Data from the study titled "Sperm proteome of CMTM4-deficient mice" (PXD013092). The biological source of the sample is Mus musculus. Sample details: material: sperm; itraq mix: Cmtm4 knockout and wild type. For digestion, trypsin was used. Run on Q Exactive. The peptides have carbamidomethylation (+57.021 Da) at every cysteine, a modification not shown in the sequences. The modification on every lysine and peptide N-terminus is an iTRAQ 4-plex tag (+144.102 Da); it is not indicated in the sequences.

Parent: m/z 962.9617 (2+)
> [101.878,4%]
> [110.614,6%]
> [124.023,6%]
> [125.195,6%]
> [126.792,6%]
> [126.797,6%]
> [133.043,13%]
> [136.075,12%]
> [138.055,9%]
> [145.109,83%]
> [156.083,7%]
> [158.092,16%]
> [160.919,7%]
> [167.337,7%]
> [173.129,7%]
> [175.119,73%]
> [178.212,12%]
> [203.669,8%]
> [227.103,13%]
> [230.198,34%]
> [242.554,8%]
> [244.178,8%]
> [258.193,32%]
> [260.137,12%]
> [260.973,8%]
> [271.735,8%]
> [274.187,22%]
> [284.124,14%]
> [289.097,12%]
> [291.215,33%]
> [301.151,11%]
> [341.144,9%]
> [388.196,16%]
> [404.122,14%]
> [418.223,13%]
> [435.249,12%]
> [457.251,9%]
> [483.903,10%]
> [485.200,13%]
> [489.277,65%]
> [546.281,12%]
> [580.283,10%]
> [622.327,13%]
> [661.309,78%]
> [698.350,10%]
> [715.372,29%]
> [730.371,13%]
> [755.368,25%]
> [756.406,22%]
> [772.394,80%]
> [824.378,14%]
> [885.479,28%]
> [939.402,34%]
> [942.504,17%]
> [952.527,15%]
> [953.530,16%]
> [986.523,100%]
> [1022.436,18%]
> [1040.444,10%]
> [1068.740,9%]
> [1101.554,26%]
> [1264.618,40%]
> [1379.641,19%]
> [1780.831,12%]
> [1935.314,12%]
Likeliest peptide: LCQDYDTIGPEGGSLR (near certain)
Modified residues: only the fixed ones; Calculated mass: 1923.9118 Da; Mass error: -1.5 ppm; Matched intensity: 70%; Observed mass: 1923.909 Da
Peak identities:
- y1 +R, 175.119
- y5, 489.277
- y7 +PE, 715.372
- y8 +G, 772.394
- y9 +I, 885.479
- y10 +T, 986.523
- y11 +D, 1101.554
- y12 +Y, 1264.618
- y13 +D, 1379.641
- b1 +L, 258.193
- b2 +C, 418.223
- b3 +Q, 546.281
- b4 +D, 661.309
- b5 +Y, 824.378
- b6 +D, 939.402
- b7 +T, 1040.444
- y1-17, 158.092
- y7-17, 698.350
- y8-17, 755.368
- b7-18, 1022.436
- a1, 230.198
- internal PE, 227.103
- internal GPE, 284.124
- internal CQ, 289.097
- internal GPEG, 341.144
- internal CQD, 404.122
- immonium C(cam), 133.043
- immonium Y, 136.075
- whole tag, 145.109